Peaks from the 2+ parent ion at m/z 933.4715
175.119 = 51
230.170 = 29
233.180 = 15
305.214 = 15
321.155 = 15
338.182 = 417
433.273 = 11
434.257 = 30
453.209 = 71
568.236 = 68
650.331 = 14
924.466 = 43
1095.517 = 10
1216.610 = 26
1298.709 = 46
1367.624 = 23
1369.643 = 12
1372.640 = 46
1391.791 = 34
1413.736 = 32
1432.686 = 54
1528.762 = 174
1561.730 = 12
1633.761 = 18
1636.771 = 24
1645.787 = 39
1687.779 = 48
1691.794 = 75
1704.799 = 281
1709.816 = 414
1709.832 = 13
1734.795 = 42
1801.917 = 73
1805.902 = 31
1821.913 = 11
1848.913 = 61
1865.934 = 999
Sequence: [TMTpro]-ESETK[TMTpro]DDDYR (99%)
Error: -0.8 ppm; Explained intensity: 61%; Cleavages seen: 6 of 9; Protein's organism: Python bivittatus; Stretches of unproven order: S2-E3, T4-D6
Matched peaks: 175.119 = y1, 305.214 = cleaved tag, 321.155 = y2-NH3, 338.182 = y2, 434.257 = b1, 453.209 = y3, 568.236 = y4, 650.331 = b3, 924.466 = precursor-H2O^2, 1216.610 = y7, 1298.709 = b6, 1413.736 = b7, 1432.686 = y9, 1528.762 = b8, 1865.934 = precursor

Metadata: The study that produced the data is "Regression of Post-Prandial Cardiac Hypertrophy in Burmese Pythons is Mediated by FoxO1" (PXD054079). In terms of species, the sample is from Python bivittatus. The sample: material: heart ventricle tissue; mixed: pooled feeding timepoints (TMT multiplex). enzyme=trypsin. What were the spectra measured on? Q Exactive HF-X. The software merged each recognised isotope cluster into one peak at charge 1.